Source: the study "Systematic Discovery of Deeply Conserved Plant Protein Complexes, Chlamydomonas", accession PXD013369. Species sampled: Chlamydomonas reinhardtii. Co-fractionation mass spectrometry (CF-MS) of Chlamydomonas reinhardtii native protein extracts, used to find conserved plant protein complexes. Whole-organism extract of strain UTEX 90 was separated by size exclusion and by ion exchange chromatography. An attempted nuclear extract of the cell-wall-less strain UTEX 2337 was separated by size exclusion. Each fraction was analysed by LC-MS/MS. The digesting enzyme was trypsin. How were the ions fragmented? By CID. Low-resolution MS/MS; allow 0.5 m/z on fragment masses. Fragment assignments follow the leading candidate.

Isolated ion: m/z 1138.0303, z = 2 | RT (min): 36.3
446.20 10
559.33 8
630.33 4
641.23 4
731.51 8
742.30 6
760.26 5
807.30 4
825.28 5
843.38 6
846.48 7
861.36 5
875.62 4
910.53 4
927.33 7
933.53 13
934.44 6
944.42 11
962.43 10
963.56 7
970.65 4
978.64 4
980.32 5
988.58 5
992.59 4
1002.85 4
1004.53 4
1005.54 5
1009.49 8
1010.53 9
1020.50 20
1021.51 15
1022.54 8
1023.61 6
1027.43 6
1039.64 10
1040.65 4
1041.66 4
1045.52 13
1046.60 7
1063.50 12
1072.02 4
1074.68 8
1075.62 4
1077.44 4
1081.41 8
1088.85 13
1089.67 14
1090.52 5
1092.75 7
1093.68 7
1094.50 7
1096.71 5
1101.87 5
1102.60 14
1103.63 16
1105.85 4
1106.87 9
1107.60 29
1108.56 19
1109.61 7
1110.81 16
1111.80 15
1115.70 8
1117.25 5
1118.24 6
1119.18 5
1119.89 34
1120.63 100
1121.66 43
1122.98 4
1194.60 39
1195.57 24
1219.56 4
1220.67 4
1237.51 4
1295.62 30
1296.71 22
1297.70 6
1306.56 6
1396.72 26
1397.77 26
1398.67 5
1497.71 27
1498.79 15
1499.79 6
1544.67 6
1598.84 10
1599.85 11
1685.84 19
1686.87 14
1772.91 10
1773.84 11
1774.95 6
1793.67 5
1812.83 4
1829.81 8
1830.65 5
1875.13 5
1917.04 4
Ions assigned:
446.20 y4
559.33 y5 +L
630.33 y6 +A
731.51 y7 +T
846.48 y8 +D
933.53 y9 +S
1020.50 y10 +S
1107.60 y11 +S
1194.60 y12 +S
1295.62 y13 +T
1396.72 y14 +T
1497.71 y15 +T
1598.84 y16 +T
1685.84 y17 +S
843.38 y17^2
1772.91 y18 +S
980.32 b11
1081.41 b12 +T
1544.67 b17
1829.81 b20 +TAL
760.26 b9-18
861.36 b10-18
962.43 b11-18
1063.50 b12-18
1237.51 b14-18
934.44 y9 isotope
963.56 b11-18 isotope
1021.51 y10 isotope
1108.56 y11 isotope
1195.57 y12 isotope
1296.71 y13 isotope
1397.77 y14 isotope
1498.79 y15 isotope
1599.85 y16 isotope
1686.87 y17 isotope
1773.84 y18 isotope
1830.65 b20 isotope
Interpretation: GGDATTSSTTTTSSSSDTALSALR (0.99)
Modifications: none
Elemental formula: C88H151N27O43
Backbone bonds with an ion: 15 of 23
Organism: Chlamydomonas reinhardtii